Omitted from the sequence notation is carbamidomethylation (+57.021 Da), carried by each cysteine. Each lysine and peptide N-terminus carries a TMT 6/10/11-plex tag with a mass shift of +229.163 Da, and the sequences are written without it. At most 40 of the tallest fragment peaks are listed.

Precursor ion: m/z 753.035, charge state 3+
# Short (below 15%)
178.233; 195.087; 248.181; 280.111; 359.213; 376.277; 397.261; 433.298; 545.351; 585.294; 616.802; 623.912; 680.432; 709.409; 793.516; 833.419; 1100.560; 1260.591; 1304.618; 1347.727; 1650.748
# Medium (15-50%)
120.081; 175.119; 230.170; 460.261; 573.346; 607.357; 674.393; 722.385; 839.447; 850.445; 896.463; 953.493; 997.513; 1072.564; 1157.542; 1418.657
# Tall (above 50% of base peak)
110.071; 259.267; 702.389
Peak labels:
b4 702.39
imm(H) 110.07
b5 839.45
b7 953.49
cleaved tag 230.17
b3 573.35
b6 896.46
y5 607.36
a8 1072.56
y8 997.51
y9 1157.54
imm(F) 120.08
b2 460.26
a4 674.39
y12 1418.66
y1 175.12
y6 722.39
y7 850.45
a3 545.35
b8 1100.56
b1 359.21
b12 1650.75
b9 1260.59
internal HG 195.09
y7-17 833.42
y10 1304.62
Sequence: ETLEHGGFCFQDFTLAR (99%)
Molecular formula: C98[13C]4H150N25[15N]O30S
Calculated monoisotopic mass: 2256.0836 Da
Explained intensity: 76%
Bonds covered: 13 of 16
Protein's organism: Bacillus subtilis
Precursor neutral mass: 2256.083 Da
Order not fixed by the main ion series: F13-A16

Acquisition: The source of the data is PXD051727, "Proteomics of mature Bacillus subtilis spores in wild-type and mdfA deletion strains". Source organism: Bacillus subtilis PY79. Conditions of this sample: strain: PY79; material: mature spores; extract: high pH reversed-phase peptide fraction; fraction: 5. Enzyme used for proteolysis: trypsin. What were the spectra measured on? Orbitrap Fusion.